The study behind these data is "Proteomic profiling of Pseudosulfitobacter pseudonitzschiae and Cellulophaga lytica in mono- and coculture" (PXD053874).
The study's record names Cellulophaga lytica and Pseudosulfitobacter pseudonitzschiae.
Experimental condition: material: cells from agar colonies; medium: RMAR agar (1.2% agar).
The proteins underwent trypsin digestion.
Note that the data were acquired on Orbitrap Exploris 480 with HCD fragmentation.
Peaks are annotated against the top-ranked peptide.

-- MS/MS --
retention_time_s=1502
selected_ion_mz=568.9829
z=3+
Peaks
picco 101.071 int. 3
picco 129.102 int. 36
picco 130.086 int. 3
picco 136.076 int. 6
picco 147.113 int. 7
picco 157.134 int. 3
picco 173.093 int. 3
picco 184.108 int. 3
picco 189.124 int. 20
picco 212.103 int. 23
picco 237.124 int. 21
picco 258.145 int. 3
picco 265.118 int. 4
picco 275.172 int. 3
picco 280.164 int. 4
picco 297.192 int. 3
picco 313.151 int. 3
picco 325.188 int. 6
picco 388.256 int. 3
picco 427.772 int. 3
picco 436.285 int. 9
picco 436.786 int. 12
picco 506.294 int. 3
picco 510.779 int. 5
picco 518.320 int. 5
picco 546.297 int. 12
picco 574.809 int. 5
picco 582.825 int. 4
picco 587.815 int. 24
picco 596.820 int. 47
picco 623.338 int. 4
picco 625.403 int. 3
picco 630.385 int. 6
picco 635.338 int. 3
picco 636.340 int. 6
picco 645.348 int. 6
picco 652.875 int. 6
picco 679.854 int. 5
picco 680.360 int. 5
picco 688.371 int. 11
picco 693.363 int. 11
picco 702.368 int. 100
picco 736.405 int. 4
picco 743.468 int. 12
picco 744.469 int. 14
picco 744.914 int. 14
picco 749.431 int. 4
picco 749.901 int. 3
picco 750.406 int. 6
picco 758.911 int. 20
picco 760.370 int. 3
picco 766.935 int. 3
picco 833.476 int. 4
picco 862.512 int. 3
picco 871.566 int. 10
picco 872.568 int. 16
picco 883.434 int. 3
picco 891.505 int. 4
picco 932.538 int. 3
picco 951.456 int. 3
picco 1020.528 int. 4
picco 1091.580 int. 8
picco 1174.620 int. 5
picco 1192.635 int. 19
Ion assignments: 129.102 is y1-H2O, 130.086 is y1-NH3, 147.113 is y1, 173.093 is b2, 237.124 is y5-H2O^2, 652.875 is y13^2, 702.368 is b7, 766.935 is y15^2, 833.476 is y8, 932.538 is y9
Candidate peptides: {"ATEVTSLAVTKLDGTAK": "85%"}
PTMs: none; Formula: C73H129N19O27; Protein match: Signal recognition particle receptor FtsY (ftsY, F0R9J1); Taxon: Cellulophaga lytica; Order not shown by the fragments: A1-T2, E3-V4, T5-L7, T10-A16